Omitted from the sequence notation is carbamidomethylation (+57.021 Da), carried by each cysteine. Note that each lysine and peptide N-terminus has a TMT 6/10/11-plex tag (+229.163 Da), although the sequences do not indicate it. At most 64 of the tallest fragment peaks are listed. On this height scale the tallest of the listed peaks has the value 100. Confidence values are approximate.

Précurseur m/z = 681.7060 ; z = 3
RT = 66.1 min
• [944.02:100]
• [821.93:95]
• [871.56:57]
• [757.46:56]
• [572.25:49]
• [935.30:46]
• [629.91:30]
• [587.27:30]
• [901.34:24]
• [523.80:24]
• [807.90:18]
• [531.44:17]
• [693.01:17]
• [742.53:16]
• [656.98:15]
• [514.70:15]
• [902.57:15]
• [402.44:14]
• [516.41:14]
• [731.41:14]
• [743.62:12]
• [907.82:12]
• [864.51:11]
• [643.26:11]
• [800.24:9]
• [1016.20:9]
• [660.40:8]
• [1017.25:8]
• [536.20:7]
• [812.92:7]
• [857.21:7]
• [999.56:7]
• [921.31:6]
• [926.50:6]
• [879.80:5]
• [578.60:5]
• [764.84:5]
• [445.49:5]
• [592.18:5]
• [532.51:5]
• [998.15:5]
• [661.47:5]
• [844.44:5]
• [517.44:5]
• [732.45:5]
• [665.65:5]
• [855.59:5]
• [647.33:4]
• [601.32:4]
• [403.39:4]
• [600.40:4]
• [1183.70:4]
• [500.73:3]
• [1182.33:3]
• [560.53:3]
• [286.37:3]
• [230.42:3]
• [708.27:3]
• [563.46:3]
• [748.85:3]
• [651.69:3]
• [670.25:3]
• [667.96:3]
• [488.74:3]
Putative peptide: SQALLERDGLAEEVQR
Confidence in the match: confident
Formula: C83[13C]4H148N25[15N]O30 | Calculated monoisotopic mass: 2042.0959 Da | Error: +0.1 ppm | Explained intensity: 51% | Bonds covered: 12 of 15 | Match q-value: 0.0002
Annotated peaks: 402.44 is y3 | 403.39 is y3 13C | 445.49 is b2 | 514.70 is b7(2+) | 516.41 is b3 | 517.44 is b3 13C | 531.44 is y4 | 532.51 is y4 13C | 572.25 is b8(2+) | 587.27 is y10(2+) | 600.40 is b9(2+) | 643.26 is y5-NH3 or y11-NH3(2+) | 656.98 is b10(2+) | 660.40 is y5 | 731.41 is y6 | 732.45 is y6 13C | 742.53 is b5 | 800.24 is y14(2+) | 821.93 is b13(2+) | 844.44 is y7 | 871.56 is b6 | 901.34 is y8 | 935.30 is b15(2+)

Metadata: Taxonomy: Homo sapiens. The sample: run type: fraction series; material: hiPSC-derived pancreatic endocrine cells and adult pancreatic islets (mixed in TMT pool); extract: basic pH reversed-phase peptide fraction. Protease for the digest: trypsin. Mass spectrometer: Orbitrap Fusion. Fragmentation method: CID. The fragment scans are low resolution (about ±0.5 m/z).